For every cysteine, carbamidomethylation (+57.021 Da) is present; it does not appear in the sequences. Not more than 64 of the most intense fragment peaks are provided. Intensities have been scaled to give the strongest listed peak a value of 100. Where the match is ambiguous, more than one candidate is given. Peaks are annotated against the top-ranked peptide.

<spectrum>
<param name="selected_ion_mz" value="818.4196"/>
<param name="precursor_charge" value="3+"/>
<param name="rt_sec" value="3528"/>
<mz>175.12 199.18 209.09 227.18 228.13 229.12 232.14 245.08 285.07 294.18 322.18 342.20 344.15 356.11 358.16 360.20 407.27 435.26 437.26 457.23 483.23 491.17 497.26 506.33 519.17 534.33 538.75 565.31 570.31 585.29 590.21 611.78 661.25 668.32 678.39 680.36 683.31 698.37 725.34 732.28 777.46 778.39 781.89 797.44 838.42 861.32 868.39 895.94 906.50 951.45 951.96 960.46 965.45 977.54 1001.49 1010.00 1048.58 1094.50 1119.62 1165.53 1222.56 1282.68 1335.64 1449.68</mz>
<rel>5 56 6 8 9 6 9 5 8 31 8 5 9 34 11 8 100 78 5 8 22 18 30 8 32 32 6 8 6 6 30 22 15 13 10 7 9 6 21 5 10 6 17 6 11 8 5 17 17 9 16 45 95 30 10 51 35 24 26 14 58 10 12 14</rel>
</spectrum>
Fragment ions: 407.27 (a4+), 965.45 (y9+), 435.26 (b4+), 1222.56 (y12+), 199.18 (int. LI-CO), 1010.00 (y19++), 960.46 (y18++), 534.33 (b5+), 294.18 (a3+), 497.26 (y4+), 1094.50 (y10+), 611.78 (y12++), 483.23 (y9++), 725.34 (y14++), 781.89 (y15++), 895.94 (y17++), 951.96 (y18-NH3++), 1165.53 (y11+), 1449.68 (y14+), 668.32 (y13++), 1335.64 (y13+), 358.16 (int. EDL), 838.42 (y16++), 1001.49 (y19-NH3++), 344.15 (int. VED), 228.13 (int. LN), 683.31 (y6+), 232.14 (y2+), 951.45 (y18-H2O++), 322.18 (b3+), 506.33 (a5+), 360.20 (y3+), 227.18 (int. LI), 457.23 (int. IVED), 209.09 (b2+), 538.75 (y10-H2O++), 778.39 (b7+), 229.12 (int. VE), 868.39 (y8+), 175.12 (y1+), 342.20 (int. IVE), 245.08 (int. ED)
Best candidate: [Gln->pyro-Glu]-QPLIVEDLLNLGAEPNAADHQGR
Estimated probability: 99%
Monoisotopic mass: 2452.2347 Da
Precursor mass error: +0.9 ppm
Matched intensity: 74%
From protein: NF-kappa-B inhibitor delta (NFKBID, Q8NI38)
Residues: 97-119
Organism: Homo sapiens
Order taken from the database: Q1-P2, N16-A17, A18-D19

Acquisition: The material is from Homo sapiens. Dissociation method: HCD.